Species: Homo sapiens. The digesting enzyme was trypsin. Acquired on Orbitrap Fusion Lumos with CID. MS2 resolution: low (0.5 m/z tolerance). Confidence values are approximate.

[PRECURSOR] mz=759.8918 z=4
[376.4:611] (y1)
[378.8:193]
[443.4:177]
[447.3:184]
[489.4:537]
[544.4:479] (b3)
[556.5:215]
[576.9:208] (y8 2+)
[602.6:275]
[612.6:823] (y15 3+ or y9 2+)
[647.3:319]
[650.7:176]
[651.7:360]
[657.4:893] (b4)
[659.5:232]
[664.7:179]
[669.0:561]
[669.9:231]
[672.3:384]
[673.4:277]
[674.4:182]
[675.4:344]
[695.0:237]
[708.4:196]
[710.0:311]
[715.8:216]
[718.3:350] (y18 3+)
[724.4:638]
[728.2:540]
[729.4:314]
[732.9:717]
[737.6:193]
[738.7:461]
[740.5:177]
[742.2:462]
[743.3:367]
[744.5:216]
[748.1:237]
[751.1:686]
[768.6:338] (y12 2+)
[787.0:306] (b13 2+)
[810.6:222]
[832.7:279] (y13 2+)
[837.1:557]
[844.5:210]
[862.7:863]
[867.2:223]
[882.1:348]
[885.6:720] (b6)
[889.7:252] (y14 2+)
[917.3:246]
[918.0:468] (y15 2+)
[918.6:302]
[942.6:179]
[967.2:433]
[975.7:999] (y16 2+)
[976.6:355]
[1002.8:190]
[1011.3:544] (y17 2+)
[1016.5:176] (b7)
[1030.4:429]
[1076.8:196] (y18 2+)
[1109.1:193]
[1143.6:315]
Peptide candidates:
1. [TMT6plex]-ENALVQ[Deamidated]MADGNQAQLAMSHLNGHK[TMT6plex]: 80%
2. [TMT6plex]-EN[Deamidated]ALVQMADGNQAQLAMSHLNGHK[TMT6plex]: 10%
The doubt is over which residue is modified.
Protein match: Polypyrimidine tract-binding protein 1 (PTBP1, P26599)
Protein's organism: Homo sapiens
Neutral mass: 3035.538 Da